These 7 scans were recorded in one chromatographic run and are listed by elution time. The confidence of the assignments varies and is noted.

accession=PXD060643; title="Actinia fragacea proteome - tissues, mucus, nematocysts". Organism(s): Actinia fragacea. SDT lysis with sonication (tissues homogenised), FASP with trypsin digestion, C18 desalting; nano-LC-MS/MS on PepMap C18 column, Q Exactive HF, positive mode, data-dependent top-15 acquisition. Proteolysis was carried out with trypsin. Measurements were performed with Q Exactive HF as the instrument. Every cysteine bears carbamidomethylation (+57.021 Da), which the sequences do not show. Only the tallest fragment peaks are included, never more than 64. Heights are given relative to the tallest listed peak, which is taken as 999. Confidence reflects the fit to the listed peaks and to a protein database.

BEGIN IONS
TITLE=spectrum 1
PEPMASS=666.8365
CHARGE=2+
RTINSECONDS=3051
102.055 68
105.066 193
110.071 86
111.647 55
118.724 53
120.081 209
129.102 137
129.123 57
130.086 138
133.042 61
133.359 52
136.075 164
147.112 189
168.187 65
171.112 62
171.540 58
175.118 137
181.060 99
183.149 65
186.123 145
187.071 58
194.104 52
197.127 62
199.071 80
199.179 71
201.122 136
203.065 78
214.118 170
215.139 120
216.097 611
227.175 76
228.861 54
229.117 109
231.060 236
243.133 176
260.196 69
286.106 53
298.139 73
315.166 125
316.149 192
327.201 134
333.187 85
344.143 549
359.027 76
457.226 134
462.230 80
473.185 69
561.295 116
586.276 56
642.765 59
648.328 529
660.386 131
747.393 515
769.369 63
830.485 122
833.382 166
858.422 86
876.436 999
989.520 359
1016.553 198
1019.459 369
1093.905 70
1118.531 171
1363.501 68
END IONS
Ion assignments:
102.055: imm. E
175.118: y_1
199.179: int LI-CO
201.122: int DL-CO
203.065: a_2
215.139: int IE-CO
227.175: int LI
229.117: int DL
231.060: b_2
243.133: int IE
316.149: a_3
333.187: y_3
344.143: b_3
457.226: b_4
462.230: y_4
561.295: y_5
648.328: y_6
747.393: y_7
858.422: y_8-H2O
876.436: y_8
989.520: y_9
Suggested sequence: DDLIEVSVESAR
How sure: 0.99
Mods: none
Calculated monoisotopic mass: 1331.6569 Da
Bonds covered: 9 of 11
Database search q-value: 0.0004

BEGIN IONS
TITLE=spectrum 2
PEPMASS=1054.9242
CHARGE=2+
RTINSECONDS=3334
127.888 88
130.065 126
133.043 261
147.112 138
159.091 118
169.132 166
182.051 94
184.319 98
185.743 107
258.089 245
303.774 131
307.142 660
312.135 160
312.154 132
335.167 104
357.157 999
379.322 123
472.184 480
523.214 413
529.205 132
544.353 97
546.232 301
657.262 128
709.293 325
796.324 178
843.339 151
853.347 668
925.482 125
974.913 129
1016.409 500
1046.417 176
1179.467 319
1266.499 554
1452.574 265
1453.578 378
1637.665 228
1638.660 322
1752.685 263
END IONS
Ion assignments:
133.043: a_1
147.112: y_1
159.091: imm. W
258.089: b_2
307.142: y_2
312.154: int PVD
357.157: b_3
472.184: b_4
523.214: y_4
529.205: b_5
657.262: b_6
709.293: y_5
796.324: y_6
843.339: b_7
853.347: y_7
974.913: y_16 2+
1016.409: y_8
1046.417: parent-NH3 2+
1179.467: y_9
1266.499: y_10
1452.574: y_11
1453.578: y_11 13C
1637.665: y_13
1638.660: y_13 13C
1752.685: y_14
Suggested sequence: CPVDGQWSYYGSWSECK
How sure: 0.99
Mods: only the fixed ones
Calculated monoisotopic mass: 2107.8404 Da
Bonds covered: 15 of 16
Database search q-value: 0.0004

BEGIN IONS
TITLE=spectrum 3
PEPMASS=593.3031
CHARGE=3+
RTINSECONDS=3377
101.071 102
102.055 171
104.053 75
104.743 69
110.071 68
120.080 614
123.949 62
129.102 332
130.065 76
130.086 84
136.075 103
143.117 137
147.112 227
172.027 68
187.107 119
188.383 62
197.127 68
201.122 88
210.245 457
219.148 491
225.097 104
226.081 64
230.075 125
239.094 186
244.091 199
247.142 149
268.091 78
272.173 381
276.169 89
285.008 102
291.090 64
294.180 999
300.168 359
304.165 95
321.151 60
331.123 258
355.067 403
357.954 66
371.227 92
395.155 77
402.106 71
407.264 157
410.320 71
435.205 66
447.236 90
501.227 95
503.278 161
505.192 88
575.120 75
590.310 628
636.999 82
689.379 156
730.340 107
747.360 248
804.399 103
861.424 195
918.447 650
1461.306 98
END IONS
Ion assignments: no ion series assigned
Suggested sequence: none found

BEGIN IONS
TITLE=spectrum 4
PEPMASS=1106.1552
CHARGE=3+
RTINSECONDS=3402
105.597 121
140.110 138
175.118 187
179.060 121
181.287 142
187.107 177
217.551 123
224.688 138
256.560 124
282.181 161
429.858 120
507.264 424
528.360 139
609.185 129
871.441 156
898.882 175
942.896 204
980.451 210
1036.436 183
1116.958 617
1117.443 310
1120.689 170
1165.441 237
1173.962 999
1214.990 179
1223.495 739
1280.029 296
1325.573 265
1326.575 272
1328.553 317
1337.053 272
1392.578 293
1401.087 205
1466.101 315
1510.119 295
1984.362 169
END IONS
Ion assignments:
175.118: y_1
187.107: b_2
282.181: b_3-H2O
507.264: y_4
871.441: b_8
898.882: y_16 2+
980.451: y_9
1036.436: y_19 2+
1165.441: y_21-NH3 2+
1173.962: y_21 2+
1214.990: y_22-NH3 2+
1223.495: y_22 2+
1280.029: y_23 2+
1325.573: y_12
1326.575: y_12 13C
1328.553: y_24-NH3 2+
1337.053: y_24 2+
1392.578: y_25-NH3 2+
1401.087: y_25 2+
Suggested sequence: VSLSEQNLVDCSTSYGNHGCQGGLMDNAFR
How sure: 0.90
Mods: only the fixed ones
Calculated monoisotopic mass: 3315.4343 Da
Bonds covered: 12 of 29
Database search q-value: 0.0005

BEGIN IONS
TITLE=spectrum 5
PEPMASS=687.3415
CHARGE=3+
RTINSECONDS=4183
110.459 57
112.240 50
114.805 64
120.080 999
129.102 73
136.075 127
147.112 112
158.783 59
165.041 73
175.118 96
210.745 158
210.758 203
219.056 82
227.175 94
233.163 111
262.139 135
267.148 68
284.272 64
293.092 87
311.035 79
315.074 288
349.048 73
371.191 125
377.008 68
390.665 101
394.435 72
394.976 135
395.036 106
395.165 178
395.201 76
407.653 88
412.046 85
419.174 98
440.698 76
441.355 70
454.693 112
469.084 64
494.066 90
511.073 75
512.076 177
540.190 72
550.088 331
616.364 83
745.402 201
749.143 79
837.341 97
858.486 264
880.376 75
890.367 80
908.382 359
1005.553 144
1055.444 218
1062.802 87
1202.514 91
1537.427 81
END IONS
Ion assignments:
120.080: imm. F
129.102: y_1-H2O
147.112: y_1
227.175: int LL
262.139: y_2
371.191: int IEQ
390.665: b_9 2+
419.174: b_10 2+
454.693: b_11 2+
616.364: y_5
745.402: y_6
837.341: b_10
858.486: y_7
890.367: b_11-H2O
908.382: b_11
1005.553: y_8
1055.444: b_12
1202.514: b_13
Suggested sequence: PGGSHGTADGAFFIEQLLDK
How sure: 0.90
Mods: none
Calculated monoisotopic mass: 2059.0011 Da
Bonds covered: 9 of 19
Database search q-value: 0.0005

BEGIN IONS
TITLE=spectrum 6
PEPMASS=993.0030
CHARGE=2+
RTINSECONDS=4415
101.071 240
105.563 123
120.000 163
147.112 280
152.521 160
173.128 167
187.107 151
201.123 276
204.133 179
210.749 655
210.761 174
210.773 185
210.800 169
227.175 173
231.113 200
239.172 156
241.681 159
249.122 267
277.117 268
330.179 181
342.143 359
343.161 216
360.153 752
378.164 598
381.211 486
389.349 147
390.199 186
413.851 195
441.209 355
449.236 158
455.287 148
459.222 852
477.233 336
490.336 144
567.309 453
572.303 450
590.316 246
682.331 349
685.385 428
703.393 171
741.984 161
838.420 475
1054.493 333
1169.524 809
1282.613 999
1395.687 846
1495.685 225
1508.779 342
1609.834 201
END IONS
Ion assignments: no ion series assigned
Suggested sequence: no peptide assigned

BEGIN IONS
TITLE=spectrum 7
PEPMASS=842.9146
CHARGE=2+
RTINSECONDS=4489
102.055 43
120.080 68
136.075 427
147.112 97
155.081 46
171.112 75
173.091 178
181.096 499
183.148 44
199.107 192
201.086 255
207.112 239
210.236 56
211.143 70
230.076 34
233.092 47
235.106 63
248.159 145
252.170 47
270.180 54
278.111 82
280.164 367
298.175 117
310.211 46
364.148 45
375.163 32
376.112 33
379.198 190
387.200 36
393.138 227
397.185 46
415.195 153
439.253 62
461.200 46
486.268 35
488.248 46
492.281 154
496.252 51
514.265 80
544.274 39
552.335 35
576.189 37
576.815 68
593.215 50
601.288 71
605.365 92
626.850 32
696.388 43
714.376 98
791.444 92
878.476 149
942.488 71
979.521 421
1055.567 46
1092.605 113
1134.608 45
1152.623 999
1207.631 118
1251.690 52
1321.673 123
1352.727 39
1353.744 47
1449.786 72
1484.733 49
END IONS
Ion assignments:
102.055: imm. E
136.075: imm. Y
147.112: y_1
173.091: a_2
201.086: b_2
248.159: y_2
364.148: b_3
375.163: int TSW
379.198: y_3
387.200: int SWL
393.138: int YND
488.248: int ITSW
492.281: y_4
576.189: b_5-NH3
593.215: b_5
605.365: y_5
791.444: y_6
878.476: y_7
979.521: y_8
1092.605: y_9
1207.631: y_10
1321.673: y_11
1484.733: y_12
Suggested sequence: AEYNDITSWLLMTK
How sure: 0.99
Mods: none
Calculated monoisotopic mass: 1683.8178 Da
Bonds covered: 12 of 13
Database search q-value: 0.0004